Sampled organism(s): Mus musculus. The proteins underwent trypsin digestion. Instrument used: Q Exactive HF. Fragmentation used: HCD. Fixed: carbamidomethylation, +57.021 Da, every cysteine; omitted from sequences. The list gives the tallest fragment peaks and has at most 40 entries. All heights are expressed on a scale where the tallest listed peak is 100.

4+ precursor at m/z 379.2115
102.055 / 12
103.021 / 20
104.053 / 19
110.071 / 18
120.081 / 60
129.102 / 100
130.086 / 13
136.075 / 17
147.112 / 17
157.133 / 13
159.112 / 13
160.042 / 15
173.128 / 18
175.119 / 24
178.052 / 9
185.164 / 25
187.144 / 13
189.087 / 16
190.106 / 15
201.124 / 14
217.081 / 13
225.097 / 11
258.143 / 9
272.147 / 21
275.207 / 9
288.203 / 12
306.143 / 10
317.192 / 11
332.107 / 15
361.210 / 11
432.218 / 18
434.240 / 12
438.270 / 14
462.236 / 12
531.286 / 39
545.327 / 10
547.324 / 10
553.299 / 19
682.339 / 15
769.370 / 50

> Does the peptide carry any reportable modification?
No modification to report.

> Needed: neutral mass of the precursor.
1512.817 Da; that is (m/z − 1.00728) times 4.

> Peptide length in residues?
13 amino acid residues.

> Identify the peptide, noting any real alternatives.
VKTGFLVSEDYKK
Posterior probability: 99%

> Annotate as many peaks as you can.
102.055: E immonium
120.081: F immonium
129.102: y(1)-H2O+
130.086: y(1)-NH3+
136.075: Y immonium
147.112: y(1)+
275.207: y(2)+
306.143: internal TGF
332.107: internal SED
434.240: internal KTGF
438.270: y(3)+
553.299: y(4)+
682.339: y(5)+
769.370: y(6)+

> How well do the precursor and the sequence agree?
The theoretical value, m/z 379.2120, yields a relative error of -1.3 ppm.

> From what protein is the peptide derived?
Beta-gamma crystallin domain containing 3 (Crybg3, A0A338P6N4), residues 1422 to 1434.